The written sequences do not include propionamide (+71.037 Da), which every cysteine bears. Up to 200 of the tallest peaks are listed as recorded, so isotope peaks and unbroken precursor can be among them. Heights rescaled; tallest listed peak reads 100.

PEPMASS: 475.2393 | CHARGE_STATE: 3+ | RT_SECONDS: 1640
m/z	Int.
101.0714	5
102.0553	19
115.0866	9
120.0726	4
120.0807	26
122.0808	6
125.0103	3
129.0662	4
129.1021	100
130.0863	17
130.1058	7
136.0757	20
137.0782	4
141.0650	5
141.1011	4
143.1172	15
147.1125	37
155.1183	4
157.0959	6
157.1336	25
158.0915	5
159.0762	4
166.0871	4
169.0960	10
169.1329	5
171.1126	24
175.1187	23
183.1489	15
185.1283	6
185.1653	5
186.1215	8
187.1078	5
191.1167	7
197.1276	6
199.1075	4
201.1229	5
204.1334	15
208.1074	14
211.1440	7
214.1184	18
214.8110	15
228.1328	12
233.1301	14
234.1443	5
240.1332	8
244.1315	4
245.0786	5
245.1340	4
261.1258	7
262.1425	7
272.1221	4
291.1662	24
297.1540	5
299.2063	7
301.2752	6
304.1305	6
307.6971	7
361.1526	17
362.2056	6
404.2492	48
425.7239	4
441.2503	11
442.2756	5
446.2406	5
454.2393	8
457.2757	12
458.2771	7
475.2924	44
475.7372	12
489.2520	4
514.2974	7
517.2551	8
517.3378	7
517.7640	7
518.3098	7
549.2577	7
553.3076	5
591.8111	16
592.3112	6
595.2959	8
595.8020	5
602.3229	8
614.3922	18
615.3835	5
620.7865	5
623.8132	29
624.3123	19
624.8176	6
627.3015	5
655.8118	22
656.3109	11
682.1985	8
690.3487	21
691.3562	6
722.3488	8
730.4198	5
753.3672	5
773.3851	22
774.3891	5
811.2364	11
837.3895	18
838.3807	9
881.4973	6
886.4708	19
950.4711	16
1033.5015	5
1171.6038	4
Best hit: IGGVM[Oxidation]IM[Oxidation]GDRGTGK, secure
Modified residues: oxidation on M5 and oxidation on M7; Chemical formula: C57H102N18O20S2; Error: +0.1 ppm; Bond coverage: 11 of 13; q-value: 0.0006; Residues whose order the peaks leave open: G8-D9, G11-T12
Fragment annotation:
- 129.1021: y1-H2O
- 147.1125: y1
- 623.8132: y13-CH4SO^2
- 171.1126: b2
- 773.3851: y8-CH4SO
- 655.8118: y13^2
- 690.3487: y7
- 886.4708: y9-CH4SO
- 624.3123: y13-CH4SO^2 isotope
- 214.1184: int(GGV)
- 837.3895: y8
- 130.0863: y1-NH3
- 361.1526: int(GGVM[Oxidation])
- 950.4711: y9
- 143.1172: a2
- 204.1334: y2
- 228.1328: b3
- 656.3109: y13^2 isotope
- 186.1215: y2-H2O
- 517.2551: y10-CH4SO^2
- 518.3098: y5
- 549.2577: y10^2
- 130.1058: y1-H2O isotope
- 624.8176: y13-CH4SO^2 2nd isotope
- 304.1305: int(GVM[Oxidation])
- 691.3562: y7 isotope
- 362.2056: y4
- 187.1078: y2-NH3
- 774.3891: y8-CH4SO isotope
- 627.3015: y12^2
- 1033.5015: y10-CH4SO

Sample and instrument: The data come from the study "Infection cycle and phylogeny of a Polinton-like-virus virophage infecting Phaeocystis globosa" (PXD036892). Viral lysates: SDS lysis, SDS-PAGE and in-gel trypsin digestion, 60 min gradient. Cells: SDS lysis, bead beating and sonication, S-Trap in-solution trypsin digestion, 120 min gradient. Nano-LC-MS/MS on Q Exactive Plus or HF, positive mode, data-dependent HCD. Experimental condition: method: Q Exactive HF. The peptides result from digestion with trypsin. The fragmentation method was HCD.